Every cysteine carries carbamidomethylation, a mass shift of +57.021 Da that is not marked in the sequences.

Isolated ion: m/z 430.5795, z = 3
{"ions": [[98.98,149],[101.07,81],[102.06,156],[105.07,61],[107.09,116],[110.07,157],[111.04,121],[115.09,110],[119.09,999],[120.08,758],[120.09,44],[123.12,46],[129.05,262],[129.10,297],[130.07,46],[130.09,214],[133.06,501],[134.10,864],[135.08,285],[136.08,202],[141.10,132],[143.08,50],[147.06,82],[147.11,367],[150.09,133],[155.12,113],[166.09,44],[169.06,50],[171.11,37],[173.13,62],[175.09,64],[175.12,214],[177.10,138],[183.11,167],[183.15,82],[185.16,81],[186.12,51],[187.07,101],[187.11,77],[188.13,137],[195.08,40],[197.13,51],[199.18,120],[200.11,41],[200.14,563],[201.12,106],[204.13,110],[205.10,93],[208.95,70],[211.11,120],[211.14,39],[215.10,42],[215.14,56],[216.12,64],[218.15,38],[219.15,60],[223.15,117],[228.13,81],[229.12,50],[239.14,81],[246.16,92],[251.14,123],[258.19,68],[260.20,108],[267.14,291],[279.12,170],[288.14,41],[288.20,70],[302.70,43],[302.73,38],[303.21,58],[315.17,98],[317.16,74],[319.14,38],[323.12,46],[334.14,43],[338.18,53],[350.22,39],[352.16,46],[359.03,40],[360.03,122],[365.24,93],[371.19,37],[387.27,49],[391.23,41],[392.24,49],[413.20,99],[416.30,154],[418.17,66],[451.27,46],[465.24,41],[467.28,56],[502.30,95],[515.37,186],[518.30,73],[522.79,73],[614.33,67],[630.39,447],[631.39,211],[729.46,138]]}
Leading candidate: NIEGFVDVLRK
Confidence: 0.99
Mods: none | Theoretical neutral mass: 1288.7139 Da | Error: +2.1 ppm | Intensity explained: 29% | Source protein: Acyl-CoA dehydrogenase family member 9, mitochondrial (acdh-13, H2KYN3) | Protein's organism: Caenorhabditis elegans | Observed mass: 1288.717 Da
Annotated peaks: 120.08 F immonium | 200.14 a2 | 630.39 y5 | 147.11 y1 | 129.10 y1-H2O | 130.09 y1-NH3 | 515.37 y4 | 102.06 E immonium | 416.30 y3 | 729.46 y6 | 211.11 b2-NH3 | 365.24 y6++ | 228.13 b2 | 522.79 y9-H2O++ | 258.19 y4++ | 303.21 y2 | 467.28 y8++ | 334.14 internal EGF

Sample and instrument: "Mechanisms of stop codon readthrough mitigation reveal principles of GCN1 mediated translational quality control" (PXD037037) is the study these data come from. Organisms in this study: Caenorhabditis elegans and Homo sapiens. Proteolytic enzyme: trypsin. The spectra come from Q Exactive HF, and fragmentation was by HCD.